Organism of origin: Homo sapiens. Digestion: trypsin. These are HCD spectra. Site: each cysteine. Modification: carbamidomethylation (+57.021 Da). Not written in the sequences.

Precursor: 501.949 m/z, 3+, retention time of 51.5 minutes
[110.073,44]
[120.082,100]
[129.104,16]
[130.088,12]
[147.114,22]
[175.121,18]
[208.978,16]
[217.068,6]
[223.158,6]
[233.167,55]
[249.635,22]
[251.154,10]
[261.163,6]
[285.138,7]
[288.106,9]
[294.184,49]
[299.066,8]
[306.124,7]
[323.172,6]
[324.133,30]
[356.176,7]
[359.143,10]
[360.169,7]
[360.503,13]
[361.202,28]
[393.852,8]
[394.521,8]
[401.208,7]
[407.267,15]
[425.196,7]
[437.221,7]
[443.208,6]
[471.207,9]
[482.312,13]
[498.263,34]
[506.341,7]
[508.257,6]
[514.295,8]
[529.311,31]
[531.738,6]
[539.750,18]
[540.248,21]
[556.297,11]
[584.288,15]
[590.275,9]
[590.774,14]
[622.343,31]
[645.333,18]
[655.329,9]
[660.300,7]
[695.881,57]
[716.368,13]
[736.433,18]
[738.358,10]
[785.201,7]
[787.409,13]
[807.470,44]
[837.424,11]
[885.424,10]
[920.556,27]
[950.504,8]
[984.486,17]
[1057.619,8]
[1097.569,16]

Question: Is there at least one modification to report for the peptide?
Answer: Yes; deamidation on Q4.

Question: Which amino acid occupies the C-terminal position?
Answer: K, lysine.

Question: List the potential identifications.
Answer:
- LFGQ(+0.98)HLATEVIFK	confident

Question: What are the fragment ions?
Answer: 147.114 [y1], 294.184 [y2], 407.267 [y3], 506.341 [y4], 736.433 [y6], 807.470 [y7], 920.556 [y8], 1057.619 [y9], 529.311 [y9(2+)], 622.343 [y11(2+)], 695.881 [y12(2+)], 261.163 [b2], 584.288 [b5], 1097.569 [b10], 129.104 [y1-18], 130.088 [y1-17], 233.167 [a2], 556.297 [a5], 223.158 [internal-HL-28], 251.154 [internal-HL], 324.133 [internal-GQ(+0.98)H], 401.208 [internal-ATEV], 437.221 [internal-GQ(+0.98)HL], 471.207 [internal-FGQ(+0.98)H], 110.073 [imm H], 120.082 [imm F]